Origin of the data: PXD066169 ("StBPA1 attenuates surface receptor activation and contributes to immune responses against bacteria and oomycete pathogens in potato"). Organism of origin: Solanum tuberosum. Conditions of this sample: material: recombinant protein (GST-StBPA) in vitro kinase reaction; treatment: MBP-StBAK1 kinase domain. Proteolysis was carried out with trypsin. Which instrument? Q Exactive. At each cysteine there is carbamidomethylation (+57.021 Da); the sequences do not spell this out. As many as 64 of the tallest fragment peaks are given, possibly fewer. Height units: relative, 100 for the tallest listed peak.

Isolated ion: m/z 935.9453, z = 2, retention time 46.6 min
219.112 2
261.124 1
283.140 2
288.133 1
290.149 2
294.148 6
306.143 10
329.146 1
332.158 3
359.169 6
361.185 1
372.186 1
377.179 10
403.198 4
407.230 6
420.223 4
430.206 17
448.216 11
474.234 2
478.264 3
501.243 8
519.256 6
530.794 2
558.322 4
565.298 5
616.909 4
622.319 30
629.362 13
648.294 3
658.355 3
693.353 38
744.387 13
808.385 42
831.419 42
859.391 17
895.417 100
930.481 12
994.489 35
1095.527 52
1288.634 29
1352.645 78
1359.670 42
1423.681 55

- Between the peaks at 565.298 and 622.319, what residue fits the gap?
  For a gap of 57.021, the match is glycine (G), with residue mass 57.021.

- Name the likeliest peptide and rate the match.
  #1 SAFAAAEQTVSN[Deamidated]AGSAIM[Oxidation]K (99%)

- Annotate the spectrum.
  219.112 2 internal AF
261.124 1 internal IM[Oxidation]
283.140 2 ?
288.133 1 b3-H2O
290.149 2 internal AFA
294.148 6 y2
306.143 10 b3
329.146 1 internal AEQ
332.158 3 ?
359.169 6 b4-H2O
361.185 1 internal AFAA
372.186 1 ?
377.179 10 b4
403.198 4 ?
407.230 6 y3
420.223 4 a5
430.206 17 b5-H2O
448.216 11 b5
474.234 2 ?
478.264 3 y4
501.243 8 b6-H2O
519.256 6 b6
530.794 2 ?
558.322 4 y6-CH4SO
565.298 5 y5
616.909 4 ?
622.319 30 y6
629.362 13 y7-CH4SO
648.294 3 b7
658.355 3 ?
693.353 38 y7
744.387 13 y8-CH4SO
808.385 42 y8
831.419 42 y9-CH4SO
859.391 17 b9-H2O
895.417 100 y9
930.481 12 y10-CH4SO
994.489 35 y10
1095.527 52 y11
1288.634 29 y13-CH4SO
1352.645 78 y13
1359.670 42 y14-CH4SO
1423.681 55 y14

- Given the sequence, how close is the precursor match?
  The theoretical value, m/z 935.9462, yields a relative error of -1.0 ppm.

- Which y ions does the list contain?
  y2, y3, y4, y5, y6, y7, y8, y9, y10, y11, y13 and y14.